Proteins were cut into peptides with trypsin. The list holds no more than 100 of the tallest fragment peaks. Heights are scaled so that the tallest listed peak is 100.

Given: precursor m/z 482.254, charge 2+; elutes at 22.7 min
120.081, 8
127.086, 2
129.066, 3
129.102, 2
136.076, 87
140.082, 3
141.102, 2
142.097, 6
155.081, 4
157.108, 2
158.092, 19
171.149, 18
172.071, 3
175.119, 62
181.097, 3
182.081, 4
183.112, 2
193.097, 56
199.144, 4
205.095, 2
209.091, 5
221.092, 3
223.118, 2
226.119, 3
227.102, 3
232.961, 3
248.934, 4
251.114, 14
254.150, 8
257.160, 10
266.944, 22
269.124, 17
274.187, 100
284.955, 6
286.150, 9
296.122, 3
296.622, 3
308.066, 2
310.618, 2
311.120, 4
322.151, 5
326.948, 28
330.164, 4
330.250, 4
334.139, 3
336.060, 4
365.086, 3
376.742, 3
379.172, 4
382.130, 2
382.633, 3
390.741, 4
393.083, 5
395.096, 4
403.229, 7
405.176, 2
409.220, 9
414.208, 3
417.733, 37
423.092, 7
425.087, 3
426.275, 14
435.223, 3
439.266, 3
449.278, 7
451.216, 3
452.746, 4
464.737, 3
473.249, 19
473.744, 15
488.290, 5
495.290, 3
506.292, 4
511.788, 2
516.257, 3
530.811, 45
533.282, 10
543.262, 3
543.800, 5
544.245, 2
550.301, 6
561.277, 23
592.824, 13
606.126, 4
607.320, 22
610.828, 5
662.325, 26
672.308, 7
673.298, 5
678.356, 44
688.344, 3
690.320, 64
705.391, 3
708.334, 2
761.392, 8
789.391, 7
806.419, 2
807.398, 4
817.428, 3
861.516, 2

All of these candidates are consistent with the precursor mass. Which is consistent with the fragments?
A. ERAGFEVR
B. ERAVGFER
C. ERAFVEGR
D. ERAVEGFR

Best fit: A
Ion matches (b and y): 12 for A, 6 for B, 6 for C and 6 for D.

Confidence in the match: almost certain, 99%
Fragment assignments: 120.081 [F immonium], 129.066 [int(AG)], 157.108 [y1-H2O], 158.092 [y1-NH3], 175.119 [y1], 205.095 [int(GF)], 257.160 [y2-NH3], 269.124 [b2-NH3], 274.187 [y2], 286.150 [b2], 334.139 [int(GFE)], 403.229 [y3], 405.176 [int(AGFE)], 409.220 [y7-NH3^2], 414.208 [b4], 417.733 [y7^2], 473.249 [p-H2O^2], 473.744 [p-NH3^2], 533.282 [a5], 543.262 [b5-H2O], 550.301 [y4], 561.277 [b5], 607.320 [y5], 662.325 [a6], 672.308 [b6-H2O], 673.298 [b6-NH3], 678.356 [y6], 690.320 [b6], 761.392 [a7], 789.391 [b7], 817.428 [y7-NH3]